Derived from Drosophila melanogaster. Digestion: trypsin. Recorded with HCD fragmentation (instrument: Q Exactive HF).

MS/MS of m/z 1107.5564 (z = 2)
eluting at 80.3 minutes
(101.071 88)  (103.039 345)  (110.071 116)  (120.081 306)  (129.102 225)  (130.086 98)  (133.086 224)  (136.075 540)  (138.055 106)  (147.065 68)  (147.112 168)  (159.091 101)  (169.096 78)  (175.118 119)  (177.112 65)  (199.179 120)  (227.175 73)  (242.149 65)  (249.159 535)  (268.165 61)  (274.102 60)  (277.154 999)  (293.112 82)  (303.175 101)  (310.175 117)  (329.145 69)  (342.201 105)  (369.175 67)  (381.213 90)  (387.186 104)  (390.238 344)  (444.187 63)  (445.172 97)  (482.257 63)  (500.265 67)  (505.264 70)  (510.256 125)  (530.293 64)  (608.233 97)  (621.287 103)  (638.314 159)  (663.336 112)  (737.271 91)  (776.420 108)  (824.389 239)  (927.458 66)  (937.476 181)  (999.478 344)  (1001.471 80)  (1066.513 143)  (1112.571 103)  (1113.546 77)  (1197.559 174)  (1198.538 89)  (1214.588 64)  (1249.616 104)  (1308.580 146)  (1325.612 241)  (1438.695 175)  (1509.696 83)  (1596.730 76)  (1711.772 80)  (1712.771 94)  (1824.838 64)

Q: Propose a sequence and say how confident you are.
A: LYLLDSAIQMELWQEAYK (fairly high)

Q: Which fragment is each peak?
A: 277.154 is b2 | 136.075 is Y immonium | 249.159 is a2 | 390.238 is b3 | 1325.612 is y10 | 824.389 is y6 | 129.102 is y1-18 | 937.476 is y7 | 1438.695 is y11 | 1197.559 is y9 | 147.112 is y1 | 638.314 is y5 | 1308.580 is y10-17 | 1066.513 is y8 | 510.256 is y4 | 199.179 is LL-28 internal | 310.175 is y2 | 776.420 is b7 | 342.201 is LLD internal | 387.186 is LDSA internal | 621.287 is y5-17 | 159.091 is W immonium | 130.086 is y1-17 | 1712.771 is y14 isotope | 381.213 is y3 | 101.071 is Q immonium | 1711.772 is y14 | 227.175 is LL internal | 505.264 is YLLD internal | 329.145 is QEA internal | 242.149 is IQ internal | 444.187 is WQE internal | 274.102 is DSA internal

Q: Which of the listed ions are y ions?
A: y1, y2, y3, y4, y5, y6, y7, y8, y9, y10, y11 and y14.

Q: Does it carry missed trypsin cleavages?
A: None were missed.

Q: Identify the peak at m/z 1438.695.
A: The peak at m/z 1438.695 is y11: the last 11 residues (IQMELWQEAYK), charge 1+.

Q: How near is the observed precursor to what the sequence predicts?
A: The deviation from the calculated m/z of 1107.5612 is -4.3 ppm.